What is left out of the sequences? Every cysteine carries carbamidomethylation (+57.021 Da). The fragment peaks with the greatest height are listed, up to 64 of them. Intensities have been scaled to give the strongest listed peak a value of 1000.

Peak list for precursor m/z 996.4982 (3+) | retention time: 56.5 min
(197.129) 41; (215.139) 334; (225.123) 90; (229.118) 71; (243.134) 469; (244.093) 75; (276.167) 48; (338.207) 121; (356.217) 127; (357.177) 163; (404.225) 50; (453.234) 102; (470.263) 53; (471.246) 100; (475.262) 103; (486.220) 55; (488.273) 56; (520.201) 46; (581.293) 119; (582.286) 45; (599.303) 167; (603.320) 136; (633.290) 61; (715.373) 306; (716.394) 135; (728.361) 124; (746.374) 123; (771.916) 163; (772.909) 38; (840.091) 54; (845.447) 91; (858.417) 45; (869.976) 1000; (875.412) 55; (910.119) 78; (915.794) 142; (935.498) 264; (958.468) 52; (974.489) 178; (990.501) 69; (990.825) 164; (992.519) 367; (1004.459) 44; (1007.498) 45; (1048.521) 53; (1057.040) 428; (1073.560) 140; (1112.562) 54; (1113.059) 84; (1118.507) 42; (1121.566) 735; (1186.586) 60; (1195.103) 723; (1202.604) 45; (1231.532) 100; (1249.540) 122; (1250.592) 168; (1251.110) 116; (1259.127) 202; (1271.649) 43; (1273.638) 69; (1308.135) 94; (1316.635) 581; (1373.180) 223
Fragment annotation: y2 +TR = 276.167, y3 +Q = 404.225, y4 +A = 475.262, y5 +Q = 603.320, y7 +EL = 845.447, y8 +E = 974.489, y9 +V = 1073.560, y10 +E = 1202.604, y11 +A = 1273.638, y12²⁺ +R = 715.373, y13²⁺ +L = 771.916, y15²⁺ +PV = 869.976, y16²⁺ +M = 935.498, y17²⁺ +N = 992.519, y18²⁺ +E = 1057.040, y19²⁺ +E = 1121.566, y20²⁺ +F = 1195.103, y21²⁺ +Q = 1259.127, y22²⁺ +D = 1316.635, y23²⁺ +I = 1373.180, y23³⁺ = 915.794, b2 +EI = 243.134, b3 +I = 356.217, b4 +D = 471.246, b5 +Q = 599.303, b6 +F = 746.374, b7 +E = 875.412, b8 +E = 1004.459, b9 +N = 1118.507, b10 +M = 1249.540, b17²⁺ = 1007.498, y18-NH3²⁺ = 1048.521, y19-H2O²⁺ = 1112.562, y20-NH3²⁺ = 1186.586, y22-NH3²⁺ = 1308.135, b2-H2O = 225.123, b3-H2O = 338.207, b4-H2O = 453.234, b5-H2O = 581.293, b6-H2O = 728.361, b10-H2O = 1231.532, a2 = 215.139, parent-H2O³⁺ = 990.501, parent-NH3³⁺ = 990.825, internal-PV = 197.129, internal-ID = 229.118, internal-DQ = 244.093, internal-IDQ = 357.177, internal-IIDQ = 470.263, internal-DQFE = 520.201, y19-H2O²⁺+i = 1113.059
Shortlist:
  EIIDQFEENMPVLRAEVEELQAQTR [0.99]
Modifications: none
Elemental formula: C128H207N35O45S
Theoretical neutral mass: 2986.4706 Da
Error: +0.7 ppm
Explained intensity: 91%
Bonds covered: 20 of 24
Observed mass: 2986.473 Da
Order not fixed by the main ion series: E1-I2, P11-V12, E19-L20, T24-R25

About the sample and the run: Sample details: run type: standard. Precursor fragmentation: HCD. No biological sample was used; the peptides were synthesised.